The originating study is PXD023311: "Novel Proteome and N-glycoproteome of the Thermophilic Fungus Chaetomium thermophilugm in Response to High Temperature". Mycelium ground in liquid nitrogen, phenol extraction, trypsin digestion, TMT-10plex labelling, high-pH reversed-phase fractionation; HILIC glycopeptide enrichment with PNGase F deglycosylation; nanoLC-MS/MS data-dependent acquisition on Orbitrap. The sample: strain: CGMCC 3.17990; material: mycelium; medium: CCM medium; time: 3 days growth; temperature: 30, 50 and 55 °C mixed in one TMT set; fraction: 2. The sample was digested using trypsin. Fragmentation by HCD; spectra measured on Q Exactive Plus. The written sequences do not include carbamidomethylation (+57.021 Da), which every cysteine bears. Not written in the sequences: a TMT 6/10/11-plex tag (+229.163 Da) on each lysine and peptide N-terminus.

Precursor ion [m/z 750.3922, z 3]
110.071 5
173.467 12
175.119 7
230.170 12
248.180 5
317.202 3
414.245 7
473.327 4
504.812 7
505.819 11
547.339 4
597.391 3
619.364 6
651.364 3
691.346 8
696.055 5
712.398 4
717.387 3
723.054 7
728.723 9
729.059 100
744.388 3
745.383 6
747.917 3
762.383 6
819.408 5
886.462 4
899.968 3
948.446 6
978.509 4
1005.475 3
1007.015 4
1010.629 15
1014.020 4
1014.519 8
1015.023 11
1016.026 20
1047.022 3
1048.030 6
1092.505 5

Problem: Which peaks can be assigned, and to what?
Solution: y1 (175.119) | tag ion (230.170) | b1 (317.202) | y4 (414.245) | y8^2 (505.819) | int. PAAK (597.391) | y11-CH4SO^2 (619.364) | y11^2 (651.364) | b5 (691.346) | y13-CH4SO^2 (712.398) | p-CH4SO^3 (729.059) | y13^2 (744.388) | b6 (762.383) | b7 (819.408) | b8 (948.446) | b9 (1005.475) | y8 (1010.629) | b10 (1092.505)

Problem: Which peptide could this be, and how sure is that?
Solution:
  SASSEAGEGSM(+15.99)PAAKPAAR - 99%